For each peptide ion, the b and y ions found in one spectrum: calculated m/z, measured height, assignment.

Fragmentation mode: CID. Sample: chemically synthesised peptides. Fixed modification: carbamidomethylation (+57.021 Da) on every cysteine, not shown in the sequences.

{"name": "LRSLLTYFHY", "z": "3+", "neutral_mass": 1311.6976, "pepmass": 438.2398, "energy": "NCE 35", "ms2": [[292.20,41.2,"b5^2+"],[315.14,41.2,"y4^2+"],[342.72,58.8,"b6^2+"],[365.66,100.0,"y5^2+"],[422.21,11.8,"y6^2+"],[424.26,47.1,"b7^2+"],[466.21,47.1,"y3"],[470.31,23.5,"b4"],[566.32,11.8,"b9^2+"],[583.39,47.1,"b5"],[629.27,52.9,"y4"],[684.44,17.7,"b6"],[730.32,41.2,"y5"]]}

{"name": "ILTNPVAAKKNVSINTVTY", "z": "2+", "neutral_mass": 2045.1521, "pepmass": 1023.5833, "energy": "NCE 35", "ms2": [[328.22,3.0,"b3"],[382.20,4.0,"y3"],[442.27,9.0,"b4"],[454.78,2.0,"b9^2+"],[483.24,4.0,"y4"],[518.83,3.0,"b10^2+"],[539.32,5.0,"b5"],[569.81,2.0,"y10^2+"],[575.85,1.0,"b11^2+"],[597.29,8.0,"y5"],[625.39,3.0,"b12^2+"],[638.39,9.0,"b6"],[668.90,4.0,"b13^2+"],[669.37,5.0,"y12^2+"],[704.89,4.0,"y13^2+"],[709.42,15.0,"b7"],[710.37,18.0,"y6"],[725.44,12.0,"b14^2+"],[754.43,2.0,"y14^2+"],[780.46,16.0,"b8"],[782.46,31.0,"b15^2+"],[797.40,7.0,"y7"],[802.95,17.0,"y15^2+"],[832.99,23.0,"b16^2+"],[859.98,20.0,"y16^2+"],[882.52,100.0,"b17^2+"],[896.47,5.0,"y8"],[908.56,9.0,"b9"],[910.50,39.0,"y17^2+"],[933.05,62.0,"b18^2+"],[967.04,10.0,"y18^2+"],[1010.52,2.0,"y9"],[1036.65,12.0,"b10"],[1138.61,25.0,"y10"],[1150.69,10.0,"b11"],[1249.76,64.0,"b12"],[1266.71,20.0,"y11"],[1336.79,14.0,"b13"],[1337.74,36.0,"y12"],[1408.78,19.0,"y13"],[1449.88,44.0,"b14"],[1507.85,4.0,"y14"],[1563.92,5.0,"b15"],[1604.90,21.0,"y15"],[1664.97,1.0,"b16"],[1718.94,1.0,"y16"]]}

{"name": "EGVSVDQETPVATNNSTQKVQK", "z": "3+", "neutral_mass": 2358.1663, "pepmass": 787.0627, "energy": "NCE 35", "ms2": [[574.31,2.0,"y10^2+"],[609.83,2.0,"y11^2+"],[630.39,1.0,"y5"],[707.89,8.0,"y13^2+"],[758.41,17.0,"y14^2+"],[822.93,16.0,"y15^2+"],[886.96,17.0,"y16^2+"],[944.47,100.0,"y17^2+"],[945.42,21.0,"b9"],[994.01,16.0,"y18^2+"],[1037.52,37.0,"y19^2+"]]}

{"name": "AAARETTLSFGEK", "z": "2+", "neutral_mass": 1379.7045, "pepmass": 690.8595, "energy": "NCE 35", "ms2": [[276.16,9.0,"y2"],[333.18,37.0,"y3"],[370.22,9.0,"b4"],[391.21,3.0,"y7^2+"],[441.73,3.0,"y8^2+"],[451.24,2.0,"b9^2+"],[480.25,54.0,"y4"],[499.26,10.0,"b5"],[506.25,4.0,"y9^2+"],[524.77,2.0,"b10^2+"],[553.29,5.0,"b11^2+"],[567.28,64.0,"y5"],[584.30,4.0,"y10^2+"],[600.31,12.0,"b6"],[617.81,2.0,"b12^2+"],[619.82,12.0,"y11^2+"],[655.34,8.0,"y12^2+"],[680.36,16.0,"y6"],[701.36,13.0,"b7"],[781.41,16.0,"y7"],[814.44,74.0,"b8"],[882.46,23.0,"y8"],[901.47,70.0,"b9"],[1011.50,23.0,"y9"],[1048.54,69.0,"b10"],[1105.56,52.0,"b11"],[1167.60,2.0,"y10"],[1234.61,100.0,"b12"],[1238.64,1.0,"y11"]]}

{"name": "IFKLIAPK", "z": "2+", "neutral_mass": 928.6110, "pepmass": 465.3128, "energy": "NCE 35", "ms2": [[147.11,2.0,"y1"],[244.17,16.0,"y2"],[261.16,18.0,"b2"],[315.20,17.0,"y3"],[335.24,17.0,"y6^2+"],[389.25,5.0,"b3"],[408.77,28.0,"y7^2+"],[428.29,17.0,"y4"],[502.34,12.0,"b4"],[541.37,38.0,"y5"],[615.42,15.0,"b5"],[669.47,100.0,"y6"],[686.46,19.0,"b6"],[783.51,4.0,"b7"],[816.53,18.0,"y7"]]}